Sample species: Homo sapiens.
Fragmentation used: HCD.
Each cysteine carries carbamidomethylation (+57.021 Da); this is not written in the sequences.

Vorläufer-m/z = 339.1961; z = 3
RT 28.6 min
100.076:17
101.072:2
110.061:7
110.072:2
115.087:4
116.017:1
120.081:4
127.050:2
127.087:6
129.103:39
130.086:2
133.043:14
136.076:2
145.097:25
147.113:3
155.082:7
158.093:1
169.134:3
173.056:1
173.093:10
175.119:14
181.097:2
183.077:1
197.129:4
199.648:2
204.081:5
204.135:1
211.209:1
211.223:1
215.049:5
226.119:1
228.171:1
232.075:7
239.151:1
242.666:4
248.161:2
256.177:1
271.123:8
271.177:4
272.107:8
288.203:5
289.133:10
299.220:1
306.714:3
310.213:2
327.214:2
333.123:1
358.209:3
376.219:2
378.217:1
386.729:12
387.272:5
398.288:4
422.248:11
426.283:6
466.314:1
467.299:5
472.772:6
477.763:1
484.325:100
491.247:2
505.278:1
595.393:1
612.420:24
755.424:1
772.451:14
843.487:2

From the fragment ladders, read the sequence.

With a charge of 3+, the precursor at m/z 339.1961 amounts to 1014.566 Da as a neutral molecule.

y ions in order from the C-terminus, measured from water plus a proton (19.018):
y1 175.119: +156.101 = R
y2 288.203: +113.084 = L/I
y3 387.272: +99.069 = V
y4 484.325: +97.053 = P
y5 612.420: +128.095 = K
y6 772.451: +160.031 = C(+57.02)
y7 843.487: +71.036 = A
From: last y ion; to: whole peptide (MH+); difference: 172.09 = possibly A + T (order not shown)

So far the sequence reads <gap 172.09>ACKPVLR, with masses in place of the unread parts. Each L may be isoleucine.

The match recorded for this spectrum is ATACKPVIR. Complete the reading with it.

172.09: AT, 172.085 by calculation
Calculated mass 1014.564 Da; observed 1014.566 Da.

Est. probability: 99%
Interpreted peaks: 133.043: Imm-C(cam), 145.097: a2, 155.082: b2-H2O, 158.093: y1-NH3, 169.134: PV-CO internal, 173.093: b2, 175.119: y1, 197.129: PV internal, 204.081: AC-CO internal, 226.119: b3-H2O, 232.075: AC internal, 242.666: y4++, 271.177: y2-NH3, 288.203: y2, 289.133: CK internal, 306.714: y5++, 310.213: PVI internal, 333.123: TAC internal, 378.217: y6-NH3++, 386.729: y6++, 387.272: y3, 422.248: y7++, 466.314: y4-H2O, 467.299: y4-NH3, 472.772: y8++, 484.325: y4, 595.393: y5-NH3, 612.420: y5, 755.424: y6-NH3, 772.451: y6, 843.487: y7